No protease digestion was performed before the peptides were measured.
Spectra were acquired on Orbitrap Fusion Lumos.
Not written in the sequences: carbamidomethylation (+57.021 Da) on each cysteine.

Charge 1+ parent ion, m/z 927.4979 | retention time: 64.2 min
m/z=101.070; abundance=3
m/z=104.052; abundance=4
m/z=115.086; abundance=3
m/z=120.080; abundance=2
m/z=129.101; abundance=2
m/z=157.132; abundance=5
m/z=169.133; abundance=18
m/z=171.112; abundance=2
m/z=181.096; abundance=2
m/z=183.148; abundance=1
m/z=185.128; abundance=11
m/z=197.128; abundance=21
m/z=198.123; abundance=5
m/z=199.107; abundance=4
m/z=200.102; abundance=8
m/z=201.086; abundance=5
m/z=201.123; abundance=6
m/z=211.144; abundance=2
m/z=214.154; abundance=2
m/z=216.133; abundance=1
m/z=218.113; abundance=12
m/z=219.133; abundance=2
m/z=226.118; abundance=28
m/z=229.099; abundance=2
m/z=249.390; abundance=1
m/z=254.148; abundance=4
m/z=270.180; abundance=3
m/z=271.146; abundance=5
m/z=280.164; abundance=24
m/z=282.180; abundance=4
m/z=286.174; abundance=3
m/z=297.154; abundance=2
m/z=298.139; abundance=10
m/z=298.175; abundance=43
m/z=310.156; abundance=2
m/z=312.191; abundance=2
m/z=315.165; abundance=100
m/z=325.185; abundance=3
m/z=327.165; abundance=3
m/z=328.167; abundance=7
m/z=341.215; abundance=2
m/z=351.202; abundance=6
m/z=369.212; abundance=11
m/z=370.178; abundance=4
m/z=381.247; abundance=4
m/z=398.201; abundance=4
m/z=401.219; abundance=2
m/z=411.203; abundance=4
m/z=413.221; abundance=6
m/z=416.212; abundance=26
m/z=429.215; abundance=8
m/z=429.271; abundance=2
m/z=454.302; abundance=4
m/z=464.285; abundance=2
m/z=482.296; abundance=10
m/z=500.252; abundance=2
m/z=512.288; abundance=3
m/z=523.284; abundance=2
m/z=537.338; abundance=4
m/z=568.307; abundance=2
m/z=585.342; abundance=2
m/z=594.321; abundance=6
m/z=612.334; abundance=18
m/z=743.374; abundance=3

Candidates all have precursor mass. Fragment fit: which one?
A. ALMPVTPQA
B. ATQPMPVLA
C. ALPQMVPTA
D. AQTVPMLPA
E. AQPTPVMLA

Choose A, ALMPVTPQA.

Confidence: 99%
Ion assignments: 315.165 [y_3], 298.175 [int PVT], 416.212 [y_4], 280.164 [int PVT-H2O], 612.334 [y_6], 218.113 [y_2], 185.128 [b_2], 200.102 [y_2-H2O], 429.215 [int MPVT], 328.167 [int MPV], 594.321 [y_6-H2O], 413.221 [b_4], 157.132 [a_2], 104.052 [immonium M], 398.201 [y_4-H2O], 743.374 [y_7], 101.070 [immonium Q], 512.288 [b_5], 327.165 [int TPQ], 523.284 [int PVTPQ], 297.154 [y_3-H2O]